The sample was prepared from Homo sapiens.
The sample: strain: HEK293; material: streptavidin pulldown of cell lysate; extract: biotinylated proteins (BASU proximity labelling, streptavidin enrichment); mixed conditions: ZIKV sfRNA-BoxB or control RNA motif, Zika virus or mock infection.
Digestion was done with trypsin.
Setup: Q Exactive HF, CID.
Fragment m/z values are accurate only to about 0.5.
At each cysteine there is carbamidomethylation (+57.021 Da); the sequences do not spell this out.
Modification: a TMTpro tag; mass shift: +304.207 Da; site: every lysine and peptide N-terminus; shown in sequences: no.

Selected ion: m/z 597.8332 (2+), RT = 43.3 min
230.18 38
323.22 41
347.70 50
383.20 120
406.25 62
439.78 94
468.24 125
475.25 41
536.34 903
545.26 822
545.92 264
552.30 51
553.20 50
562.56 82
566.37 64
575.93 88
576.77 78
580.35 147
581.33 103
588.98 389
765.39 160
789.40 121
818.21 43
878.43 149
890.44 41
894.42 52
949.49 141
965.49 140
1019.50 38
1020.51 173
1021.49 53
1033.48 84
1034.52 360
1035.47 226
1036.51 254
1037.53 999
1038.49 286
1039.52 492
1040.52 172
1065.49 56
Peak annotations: 789.40: y7, 406.25: b1 +T, 566.37: b2 +C, 765.39: b4 +QA, 878.43: b5 +L, 949.49: b6 +A, 1020.51: b7 +A, 588.98: precursor-H2O²⁺, 1021.49: b7+i
Rank 1: TCQALAAR [probable, 90%]
Modifications: only the fixed ones
Share of listed intensity explained: 17%
Precursor neutral mass: 1193.652 Da